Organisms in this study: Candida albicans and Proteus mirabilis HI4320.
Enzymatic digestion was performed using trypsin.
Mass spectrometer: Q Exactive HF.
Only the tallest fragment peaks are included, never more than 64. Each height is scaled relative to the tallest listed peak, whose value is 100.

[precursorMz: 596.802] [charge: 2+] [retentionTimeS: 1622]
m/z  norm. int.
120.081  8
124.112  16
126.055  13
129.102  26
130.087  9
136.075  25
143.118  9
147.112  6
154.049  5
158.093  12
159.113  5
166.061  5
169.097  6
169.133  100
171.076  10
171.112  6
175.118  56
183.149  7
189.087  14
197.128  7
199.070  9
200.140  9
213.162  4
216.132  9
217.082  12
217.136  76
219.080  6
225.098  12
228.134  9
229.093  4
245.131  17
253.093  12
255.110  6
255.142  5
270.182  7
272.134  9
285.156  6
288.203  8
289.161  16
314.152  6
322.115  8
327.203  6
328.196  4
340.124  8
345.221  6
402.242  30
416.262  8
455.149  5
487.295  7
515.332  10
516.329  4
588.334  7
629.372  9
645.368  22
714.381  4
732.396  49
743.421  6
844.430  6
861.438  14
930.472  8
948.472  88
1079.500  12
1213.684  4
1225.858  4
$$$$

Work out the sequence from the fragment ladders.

Neutral precursor mass: 1191.589 Da, from m/z 596.802 at charge 2+.

The y series is read from the C-terminus and starts from water plus a proton (19.018):
y1 175.118: +156.100 = R
y2 288.203: +113.085 = L/I
y3 345.221: +57.018 = G
y4 416.262: +71.041 = A
y5 487.295: +71.033 = A
y7 645.368: +158.073 = perhaps A + S, or G + T (order unknown)
y8 732.396: +87.028 = S
y9 861.438: +129.042 = E
y10 948.472: +87.034 = S
y11 1079.500: +131.028 = M
Last y ion to whole peptide (MH+): 113.10 = L/I

Combined: LMSES<gap 158.073>AAGLR. These steps give only the mass of each gap. L stands for leucine or isoleucine, which have the same mass.

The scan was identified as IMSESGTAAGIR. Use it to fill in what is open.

GT weighs 158.069, for the gap of 158.073.
Whole peptide: calculated 1191.592 Da, measured 1191.589.

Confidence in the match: 99%
Peak identities:
y10: 948.47
a2: 217.14
y1: 175.12
y8: 732.40
y7: 645.37
b2: 245.13
int(SE-CO): 189.09
y9: 861.44
int(SE): 217.08
y11: 1079.50
y1-NH3: 158.09
int(SE-H2O): 199.07
int(GI-CO): 143.12
y4: 416.26
y10-H2O: 930.47
y2: 288.20
y5: 487.30
b3-H2O: 314.15
int(MS): 219.08
y9-NH3: 844.43
int(GI): 171.11
y3: 345.22
y8-H2O: 714.38
y3-NH3: 328.20